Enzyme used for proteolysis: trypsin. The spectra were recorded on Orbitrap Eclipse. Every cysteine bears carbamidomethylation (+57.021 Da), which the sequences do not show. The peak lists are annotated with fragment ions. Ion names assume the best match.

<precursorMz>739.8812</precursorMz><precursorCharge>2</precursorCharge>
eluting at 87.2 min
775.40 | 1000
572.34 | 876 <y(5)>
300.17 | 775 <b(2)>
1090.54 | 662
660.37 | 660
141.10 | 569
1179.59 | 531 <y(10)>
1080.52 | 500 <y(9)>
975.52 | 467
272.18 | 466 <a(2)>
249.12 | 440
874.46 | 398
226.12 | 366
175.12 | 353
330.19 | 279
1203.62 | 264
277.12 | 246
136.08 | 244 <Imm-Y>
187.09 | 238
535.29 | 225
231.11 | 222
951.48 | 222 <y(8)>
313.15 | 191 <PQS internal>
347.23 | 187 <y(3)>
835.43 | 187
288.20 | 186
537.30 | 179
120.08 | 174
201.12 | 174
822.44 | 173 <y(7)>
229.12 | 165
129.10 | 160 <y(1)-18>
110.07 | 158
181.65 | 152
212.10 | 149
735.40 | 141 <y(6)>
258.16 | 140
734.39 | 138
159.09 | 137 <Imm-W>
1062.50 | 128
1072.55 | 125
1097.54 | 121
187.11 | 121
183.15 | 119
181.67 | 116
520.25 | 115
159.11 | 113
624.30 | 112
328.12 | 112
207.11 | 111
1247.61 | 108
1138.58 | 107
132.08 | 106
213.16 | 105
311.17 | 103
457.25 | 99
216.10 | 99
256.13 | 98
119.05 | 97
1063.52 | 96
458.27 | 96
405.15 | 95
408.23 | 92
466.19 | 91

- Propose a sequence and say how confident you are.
  LWVEESYPQSLK [0.99]
Probably co-isolated: EFLDTVDGSVIER, charge 2, m/z 740.37; its peaks: y(1) 175.12, b(2) 277.12, y(6) 660.37, y(7) 775.40, y(8) 874.46, y(9) 975.52, y(10) 1090.54, y(11) 1203.62